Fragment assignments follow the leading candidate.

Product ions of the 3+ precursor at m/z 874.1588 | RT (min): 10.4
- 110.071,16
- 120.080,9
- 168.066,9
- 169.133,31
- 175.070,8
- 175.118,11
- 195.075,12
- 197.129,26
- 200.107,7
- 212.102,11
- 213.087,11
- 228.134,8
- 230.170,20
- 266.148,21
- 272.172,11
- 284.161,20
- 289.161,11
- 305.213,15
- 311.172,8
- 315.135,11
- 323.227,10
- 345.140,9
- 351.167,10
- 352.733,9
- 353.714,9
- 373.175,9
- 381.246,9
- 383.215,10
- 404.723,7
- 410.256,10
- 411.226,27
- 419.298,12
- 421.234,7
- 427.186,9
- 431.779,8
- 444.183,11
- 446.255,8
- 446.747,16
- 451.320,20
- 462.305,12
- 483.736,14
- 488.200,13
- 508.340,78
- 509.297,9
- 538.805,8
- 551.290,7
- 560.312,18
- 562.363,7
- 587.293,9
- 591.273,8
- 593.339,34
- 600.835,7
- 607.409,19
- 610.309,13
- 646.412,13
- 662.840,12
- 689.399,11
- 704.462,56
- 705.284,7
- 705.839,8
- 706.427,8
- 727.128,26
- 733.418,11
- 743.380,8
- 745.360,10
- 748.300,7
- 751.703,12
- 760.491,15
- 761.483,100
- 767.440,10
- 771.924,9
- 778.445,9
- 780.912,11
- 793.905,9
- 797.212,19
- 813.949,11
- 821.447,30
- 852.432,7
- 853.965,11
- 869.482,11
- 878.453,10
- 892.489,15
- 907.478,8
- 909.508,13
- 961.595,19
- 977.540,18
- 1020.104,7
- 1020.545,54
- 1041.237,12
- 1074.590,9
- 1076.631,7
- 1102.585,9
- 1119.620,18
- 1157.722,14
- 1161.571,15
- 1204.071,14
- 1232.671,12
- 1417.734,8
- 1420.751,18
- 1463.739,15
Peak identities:
int(PV-28)	169.133
int(PV)	197.129
int(DP)	213.087
int(QV)	228.134
int(PVS-18)	266.148
int(PVS)	284.161
intact tag	305.213
int(GPVG)	311.172
int(QTD)	345.140
y(4)^2	352.733
b(3)^2	353.714
y(5)^2	381.246
b(4)^2	411.226
b(5)^2	446.747
y(1)	451.320
b(1)	462.305
y(2)	508.340
b(7)^2	560.312
b(2)	593.339
y(3)	607.409
b(3)-17	689.399
y(4)	704.462
b(3)	706.427
y(5)	761.483
b(11)^2	780.912
b(4)	821.447
b(5)	892.489
y(7)	961.595
b(6)	1020.545
b(7)-17	1102.585
b(7)	1119.620
y(9)	1157.722
b(10)	1463.739
Putative IDs:
- [TMTpro]-R[Deamidated]MLDAQVQTDPVSIGPVGK[TMTpro] (0.90)
Calculated mass: 2619.4551 Da; Explained intensity: 51%

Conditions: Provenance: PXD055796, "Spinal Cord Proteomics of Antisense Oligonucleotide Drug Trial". The sample was prepared from Homo sapiens. Experimental condition: run type: fraction series; material: spinal cord tissue; extract: high-pH reversed-phase peptide fraction; fraction: 87. Digestion: trypsin. Acquisition details: instrument Orbitrap Astral, fragmentation HCD.